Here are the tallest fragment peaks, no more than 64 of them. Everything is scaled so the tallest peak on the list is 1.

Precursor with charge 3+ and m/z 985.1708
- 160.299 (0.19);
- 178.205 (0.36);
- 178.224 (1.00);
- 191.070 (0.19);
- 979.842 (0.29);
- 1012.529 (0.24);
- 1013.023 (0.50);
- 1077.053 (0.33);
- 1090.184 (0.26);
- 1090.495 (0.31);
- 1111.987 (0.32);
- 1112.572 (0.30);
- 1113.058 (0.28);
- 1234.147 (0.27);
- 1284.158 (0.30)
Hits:
1) SGK(+114.04)TELAEPIAIRPTSETVM(+15.99)YPAYAK 0.60
2) other 0.40
Precursor neutral mass: 2952.491 Da
Fragment assignments: y18^2+ = 1012.529 | y18^2+ isotope = 1013.023 | y19^2+ = 1077.053 | y20^2+ = 1112.572 | b20-NH3^2+ = 1113.058 | y23^2+ = 1284.158

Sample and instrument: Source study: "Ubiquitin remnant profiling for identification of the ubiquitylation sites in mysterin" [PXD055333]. The sample material stems from Homo sapiens. Sample conditions: strain: HEK293T; material: cells; extract: K-ε-GG ubiquitin remnant peptide enrichment. The digest was prepared with trypsin. Spectra were acquired by HCD fragmentation; the instrument was Orbitrap Fusion Lumos.